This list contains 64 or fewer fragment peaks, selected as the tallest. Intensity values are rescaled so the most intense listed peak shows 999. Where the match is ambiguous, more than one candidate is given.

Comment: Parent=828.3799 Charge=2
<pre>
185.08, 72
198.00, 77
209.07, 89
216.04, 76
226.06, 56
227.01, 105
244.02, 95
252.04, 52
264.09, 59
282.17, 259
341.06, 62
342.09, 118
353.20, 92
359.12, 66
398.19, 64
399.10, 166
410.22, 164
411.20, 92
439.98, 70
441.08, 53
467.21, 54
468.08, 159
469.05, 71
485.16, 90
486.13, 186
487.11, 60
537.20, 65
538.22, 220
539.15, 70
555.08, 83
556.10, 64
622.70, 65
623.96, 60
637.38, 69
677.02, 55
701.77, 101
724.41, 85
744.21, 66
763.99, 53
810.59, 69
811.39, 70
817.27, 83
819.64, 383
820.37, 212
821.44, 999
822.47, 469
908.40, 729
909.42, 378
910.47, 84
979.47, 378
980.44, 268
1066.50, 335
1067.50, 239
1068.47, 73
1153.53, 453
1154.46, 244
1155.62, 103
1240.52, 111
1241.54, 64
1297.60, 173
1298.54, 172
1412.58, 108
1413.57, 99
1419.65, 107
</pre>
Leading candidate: QDDGSSSASPSVQGAPR(+10) (99%)
PTMs: a heavy SILAC label on R17
Elemental formula: C58[13C]6H104N18[15N]4O29
Calculated mass: 1654.7422 Da
Intensity explained: 79%
Organism: Homo sapiens
Ion assignments:
m/z 821.44: y8
m/z 908.40: y9
m/z 822.47: y8 isotope
m/z 1153.53: y12
m/z 819.64: precursor-18^2
m/z 909.42: y9 isotope
m/z 979.47: y10
m/z 1066.50: y11
m/z 980.44: y10 isotope
m/z 282.17: y2
m/z 1154.46: y12 isotope
m/z 1067.50: y11 isotope
m/z 538.22: y5
m/z 486.13: b5-17
m/z 1297.60: y14
m/z 1298.54: y14 isotope
m/z 399.10: b4-17
m/z 410.22: y4
m/z 342.09: b3-17
m/z 1240.52: y13
m/z 1412.58: y15
m/z 227.01: b2-17
m/z 1413.57: y15 isotope
m/z 244.02: b2
m/z 353.20: y3
m/z 485.16: b5-18
m/z 724.41: y7
m/z 817.27: b9-18
m/z 216.04: a2
m/z 185.08: y1
m/z 539.15: y5 isotope
m/z 637.38: y6
m/z 359.12: b3
m/z 1241.54: y13 isotope
m/z 398.19: b4-18
m/z 341.06: b3-18
m/z 487.11: b5-17 isotope
m/z 264.09: y2-18
m/z 226.06: b2-18

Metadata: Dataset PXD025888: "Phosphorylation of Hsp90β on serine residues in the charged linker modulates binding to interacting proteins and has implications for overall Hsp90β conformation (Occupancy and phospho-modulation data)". The origin of the sample is Homo sapiens. Analysis was carried out on Orbitrap Fusion. The fragment scans are low resolution (about ±0.5 m/z).